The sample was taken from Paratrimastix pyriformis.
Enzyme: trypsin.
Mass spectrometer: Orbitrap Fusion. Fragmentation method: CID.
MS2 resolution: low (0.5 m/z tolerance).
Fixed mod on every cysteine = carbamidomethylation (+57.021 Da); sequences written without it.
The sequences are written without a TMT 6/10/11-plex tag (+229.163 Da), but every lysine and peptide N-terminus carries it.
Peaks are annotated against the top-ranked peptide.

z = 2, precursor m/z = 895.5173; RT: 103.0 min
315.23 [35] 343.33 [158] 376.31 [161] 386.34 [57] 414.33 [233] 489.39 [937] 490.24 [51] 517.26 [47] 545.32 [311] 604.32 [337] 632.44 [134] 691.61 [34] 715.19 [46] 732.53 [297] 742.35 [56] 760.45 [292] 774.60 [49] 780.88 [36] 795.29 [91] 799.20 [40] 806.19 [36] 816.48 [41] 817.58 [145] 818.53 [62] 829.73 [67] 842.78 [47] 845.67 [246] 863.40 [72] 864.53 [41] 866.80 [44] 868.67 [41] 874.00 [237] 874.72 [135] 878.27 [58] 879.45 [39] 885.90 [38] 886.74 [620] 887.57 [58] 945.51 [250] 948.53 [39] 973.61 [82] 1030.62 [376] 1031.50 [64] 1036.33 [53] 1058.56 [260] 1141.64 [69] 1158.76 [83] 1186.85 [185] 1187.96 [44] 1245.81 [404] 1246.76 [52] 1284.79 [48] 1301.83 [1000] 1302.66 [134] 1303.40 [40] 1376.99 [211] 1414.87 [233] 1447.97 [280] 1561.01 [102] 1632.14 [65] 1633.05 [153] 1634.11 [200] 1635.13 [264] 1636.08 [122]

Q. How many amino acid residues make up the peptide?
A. Number of residues: 12.

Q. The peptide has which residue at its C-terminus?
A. It is lysine (K).

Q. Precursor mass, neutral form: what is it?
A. Multiplying (m/z − 1.00728) by 2 gives a neutral mass of 1789.020 Da.

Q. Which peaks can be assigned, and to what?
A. 376.31 (y1), 489.39 (y2), 604.32 (y3), 732.53 (y4), 845.67 (y5), 973.61 (y6), 1030.62 (y7), 1158.76 (y8), 1245.81 (y9), 1376.99 (y10), 1447.97 (y11), 343.33 (b1), 414.33 (b2), 545.32 (b3), 632.44 (b4), 760.45 (b5), 817.58 (b6), 945.51 (b7), 1058.56 (b8), 1186.85 (b9), 1301.83 (b10), 1414.87 (b11), 1141.64 (y8-NH3), 742.35 (b5-H2O), 1284.79 (b10-NH3), 315.23 (a1), 386.34 (a2), 517.26 (a3), 886.74 (prec-H2O++), 490.24 (y2 iso1), 818.53 (b6 iso1), 1031.50 (y7 iso1), 1187.96 (b9 iso1), 1246.76 (y9 iso1), 1302.66 (b10 iso1)

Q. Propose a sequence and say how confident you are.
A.
  LAMSQGQLQDLK, high

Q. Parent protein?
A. Spindle assembly abnormal protein 6 (PAPYR_1052, A0ABQ8UTF6), residues 188 to 199.

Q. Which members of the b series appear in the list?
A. b1, b2, b3, b4, b5, b6, b7, b8, b9, b10 and b11.

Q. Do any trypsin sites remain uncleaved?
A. None.